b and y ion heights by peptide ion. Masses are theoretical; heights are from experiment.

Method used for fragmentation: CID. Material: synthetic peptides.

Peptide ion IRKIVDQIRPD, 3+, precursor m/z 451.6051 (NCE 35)
199.647 1 b3(2+)
231.098 13 y2
256.189 6 b4(2+)
270.192 8 b2
305.724 20 b5(2+)
314.674 5 y5(2+)
363.237 100 b6(2+)
372.188 10 y6(2+)
387.199 38 y3
398.287 16 b3
421.722 6 y7(2+)
427.266 10 b7(2+)
478.264 2 y8(2+)
483.808 12 b8(2+)
500.283 67 y4
511.371 16 b4
542.311 7 y9(2+)
561.859 26 b9(2+)
610.440 32 b5
620.362 4 y10(2+)
628.341 64 y5
725.467 9 b6
743.368 36 y6
842.437 4 y7
853.525 2 b7

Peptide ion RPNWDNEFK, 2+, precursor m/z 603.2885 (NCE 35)
254.161 8 b2
277.645 2 b4(2+)
294.181 47 y2
368.204 2 b3
392.180 2 b6(2+)
423.224 1 y3
456.702 11 b7(2+)
525.238 1 y8(2+)
530.236 2 b8(2+)
537.267 47 y4
554.283 4 b4
652.294 6 y5
669.310 57 b5
783.353 10 b6
838.373 2 y6
912.396 100 b7
952.416 4 y7
1049.469 6 y8
1059.464 33 b8

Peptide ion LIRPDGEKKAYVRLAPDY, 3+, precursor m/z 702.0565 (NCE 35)
297.108 3 y2
383.277 4 b3
394.161 18 y3
455.261 1 b8(2+)
465.198 3 y4
498.761 1 y8(2+)
519.309 14 b9(2+)
554.827 15 b10(2+)
595.356 29 b5
598.327 22 y10(2+)
636.359 11 b11(2+)
652.378 4 b6
662.375 35 y11(2+)
685.893 6 b12(2+)
726.896 5 y12(2+)
734.383 6 y6
755.407 20 y13(2+)
763.944 5 b13(2+)
781.420 33 b7
820.486 10 b14(2+)
833.452 12 y7
856.004 100 b15(2+)
861.446 5 y15(2+)
904.531 3 b16(2+)
909.515 39 b8
939.497 2 y16(2+)
962.044 23 b17(2+)
996.515 21 y8
1067.552 40 y9
1195.647 5 y10

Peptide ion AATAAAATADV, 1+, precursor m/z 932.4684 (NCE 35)
386.203 4 b5
457.241 8 b6
528.278 22 b7
547.272 3 y6
629.325 22 b8
689.346 3 y8
700.362 55 b9
790.394 3 y9
815.389 100 b10